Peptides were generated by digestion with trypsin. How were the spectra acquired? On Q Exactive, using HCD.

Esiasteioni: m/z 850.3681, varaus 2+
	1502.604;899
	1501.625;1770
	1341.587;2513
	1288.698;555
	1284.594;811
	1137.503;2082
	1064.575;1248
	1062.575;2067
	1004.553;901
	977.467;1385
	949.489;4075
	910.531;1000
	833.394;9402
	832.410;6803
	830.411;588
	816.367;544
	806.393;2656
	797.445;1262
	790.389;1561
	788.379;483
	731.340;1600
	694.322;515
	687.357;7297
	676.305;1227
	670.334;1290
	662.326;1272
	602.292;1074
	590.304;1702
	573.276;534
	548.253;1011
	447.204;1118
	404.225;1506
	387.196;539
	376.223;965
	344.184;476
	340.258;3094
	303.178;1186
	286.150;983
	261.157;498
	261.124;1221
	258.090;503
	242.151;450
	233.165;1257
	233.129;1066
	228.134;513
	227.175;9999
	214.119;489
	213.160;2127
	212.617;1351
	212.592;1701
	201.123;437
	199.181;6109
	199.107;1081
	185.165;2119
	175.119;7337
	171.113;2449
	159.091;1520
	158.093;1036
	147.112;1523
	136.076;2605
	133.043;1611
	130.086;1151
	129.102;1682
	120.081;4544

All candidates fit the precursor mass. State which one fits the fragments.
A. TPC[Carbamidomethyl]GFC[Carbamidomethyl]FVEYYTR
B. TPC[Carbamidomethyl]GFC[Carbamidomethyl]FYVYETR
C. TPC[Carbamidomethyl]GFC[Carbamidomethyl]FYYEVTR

A, sequence TPC[Carbamidomethyl]GFC[Carbamidomethyl]FVEYYTR.

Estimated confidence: confident
Fragment ions: 175.119 y(1) +R | 602.292 y(4) +YYT | 731.340 y(5) +E | 830.411 y(6) +V | 977.467 y(7) +F | 1137.503 y(8) +C[Carbamidomethyl] | 1284.594 y(9) +F | 1341.587 y(10) +G | 1501.625 y(11) +C[Carbamidomethyl] | 199.107 b(2) +TP | 158.093 y(1)-NH3 | 171.113 a(2) | 120.081 imm F | 133.043 imm C(cam) | 136.076 imm Y